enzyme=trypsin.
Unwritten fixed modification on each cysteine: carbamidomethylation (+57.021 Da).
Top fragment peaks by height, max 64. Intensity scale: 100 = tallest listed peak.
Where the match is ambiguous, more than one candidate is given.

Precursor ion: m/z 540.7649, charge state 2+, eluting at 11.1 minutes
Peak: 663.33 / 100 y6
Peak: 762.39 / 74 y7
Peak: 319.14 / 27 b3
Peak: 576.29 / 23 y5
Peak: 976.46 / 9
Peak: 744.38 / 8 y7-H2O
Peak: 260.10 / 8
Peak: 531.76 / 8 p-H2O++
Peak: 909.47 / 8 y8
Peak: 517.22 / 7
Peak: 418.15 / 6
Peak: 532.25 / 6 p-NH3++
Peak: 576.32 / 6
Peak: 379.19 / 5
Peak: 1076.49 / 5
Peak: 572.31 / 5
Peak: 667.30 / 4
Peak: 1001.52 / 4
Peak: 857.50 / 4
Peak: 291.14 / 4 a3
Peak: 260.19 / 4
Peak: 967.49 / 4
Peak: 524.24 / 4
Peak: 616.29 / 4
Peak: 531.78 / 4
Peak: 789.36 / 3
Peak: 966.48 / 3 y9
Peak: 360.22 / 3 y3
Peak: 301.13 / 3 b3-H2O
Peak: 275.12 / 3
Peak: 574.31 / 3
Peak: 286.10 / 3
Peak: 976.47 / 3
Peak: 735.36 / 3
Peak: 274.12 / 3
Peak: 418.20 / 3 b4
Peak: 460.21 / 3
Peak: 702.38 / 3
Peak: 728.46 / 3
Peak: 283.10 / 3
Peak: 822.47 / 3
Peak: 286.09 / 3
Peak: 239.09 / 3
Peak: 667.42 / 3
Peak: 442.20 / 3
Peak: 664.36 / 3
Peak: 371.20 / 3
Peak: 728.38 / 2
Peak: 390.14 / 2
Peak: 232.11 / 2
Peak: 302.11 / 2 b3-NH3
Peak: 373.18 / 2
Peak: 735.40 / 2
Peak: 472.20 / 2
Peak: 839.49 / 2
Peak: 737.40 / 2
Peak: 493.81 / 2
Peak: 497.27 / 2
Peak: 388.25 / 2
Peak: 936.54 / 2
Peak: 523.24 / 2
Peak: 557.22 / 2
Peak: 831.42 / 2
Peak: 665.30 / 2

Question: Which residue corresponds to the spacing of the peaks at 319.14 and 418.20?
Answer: Observed 99.06, residue mass 99.07, matched to valine (V).

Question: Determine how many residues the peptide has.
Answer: 10 residues long.

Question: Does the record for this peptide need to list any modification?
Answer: Negative.

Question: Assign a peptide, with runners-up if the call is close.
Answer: NGFVSSENVK, almost certain, 99%

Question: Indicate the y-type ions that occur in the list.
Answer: y3, y5, y6, y7, y8 and y9.

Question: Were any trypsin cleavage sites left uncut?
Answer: Zero missed sites.

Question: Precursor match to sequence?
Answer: With a calculated m/z of 540.7696, the error comes to -8.8 ppm.